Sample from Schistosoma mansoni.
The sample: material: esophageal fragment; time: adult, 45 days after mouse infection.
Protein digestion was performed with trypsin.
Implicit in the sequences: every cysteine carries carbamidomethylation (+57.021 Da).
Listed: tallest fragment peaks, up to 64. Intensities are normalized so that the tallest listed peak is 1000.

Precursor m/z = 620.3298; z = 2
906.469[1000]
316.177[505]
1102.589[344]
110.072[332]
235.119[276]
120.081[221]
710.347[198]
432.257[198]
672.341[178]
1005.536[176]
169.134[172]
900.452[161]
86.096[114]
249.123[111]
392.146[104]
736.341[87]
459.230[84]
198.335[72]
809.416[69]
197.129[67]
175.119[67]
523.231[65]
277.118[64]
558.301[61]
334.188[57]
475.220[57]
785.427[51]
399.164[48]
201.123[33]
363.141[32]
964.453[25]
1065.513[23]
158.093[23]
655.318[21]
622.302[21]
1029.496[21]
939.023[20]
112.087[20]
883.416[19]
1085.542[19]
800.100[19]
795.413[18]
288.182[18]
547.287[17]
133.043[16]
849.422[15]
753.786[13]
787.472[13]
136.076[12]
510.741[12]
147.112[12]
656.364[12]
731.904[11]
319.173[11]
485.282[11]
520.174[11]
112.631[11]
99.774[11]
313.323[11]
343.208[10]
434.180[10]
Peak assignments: y1 at 175.119, y3 at 319.173, y4 at 432.257, y5 at 547.287, y6 at 710.347, y7 at 809.416, y8 at 906.469, y9 at 1005.536, y10 at 1102.589, b2 at 235.119, b3 at 334.188, y1-NH3 at 158.093, b3-H2O at 316.177, internal PV-CO at 169.134, internal PV at 197.129, internal IS at 201.123, internal PVYD at 475.220, imm. L/I at 86.096, imm. H at 110.072, imm. R-NH3 at 112.087, imm. Y at 136.076
Proposed peptide: HPVPVYDISGR
Reliability: firm, 99%
Could also be: none
Chemical formula: C56H86N16O16 | Theoretical neutral mass: 1238.6408 Da | Precursor mass error: +3.4 ppm | Backbone bonds with an ion: 9 of 10 | Measured neutral mass: 1238.645 Da | Order taken from the database: S9-G10
Likely co-fragmented peptide: FEDINVSNM(ox)R [z=2] - b2 at 277.118, b3 at 392.146, y4 at 523.231, y5 at 622.302, y6 at 736.341, y7 at 849.422, y8 at 964.453